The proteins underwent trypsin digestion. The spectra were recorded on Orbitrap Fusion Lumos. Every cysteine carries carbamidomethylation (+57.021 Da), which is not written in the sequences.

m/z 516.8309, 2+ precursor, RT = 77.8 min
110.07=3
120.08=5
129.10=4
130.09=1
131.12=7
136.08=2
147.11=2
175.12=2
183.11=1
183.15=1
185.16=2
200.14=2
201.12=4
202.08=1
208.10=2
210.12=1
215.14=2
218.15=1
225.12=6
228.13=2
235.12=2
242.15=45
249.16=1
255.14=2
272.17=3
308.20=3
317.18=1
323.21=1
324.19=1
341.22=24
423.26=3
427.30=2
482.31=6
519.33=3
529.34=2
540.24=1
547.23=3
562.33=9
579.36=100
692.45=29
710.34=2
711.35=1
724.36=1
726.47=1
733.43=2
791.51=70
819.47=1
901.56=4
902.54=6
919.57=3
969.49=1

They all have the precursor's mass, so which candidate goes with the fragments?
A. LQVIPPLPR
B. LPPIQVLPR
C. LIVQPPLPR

Final answer: A, LQVIPPLPR. Counting the matched b and y ions gives 9 for A, 4 for B and 5 for C.

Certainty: very strong
Matched peaks: 175.12 (y1) | 200.14 (internal-QV-CO) | 225.12 (b2-NH3) | 228.13 (internal-QV) | 242.15 (b2) | 255.14 (y2-NH3) | 272.17 (y2) | 308.20 (internal-IPP) | 323.21 (b3-H2O) | 324.19 (b3-NH3) | 341.22 (b3) | 482.31 (y4) | 562.33 (y5-NH3) | 579.36 (y5) | 692.45 (y6) | 791.51 (y7) | 902.54 (y8-NH3) | 919.57 (y8)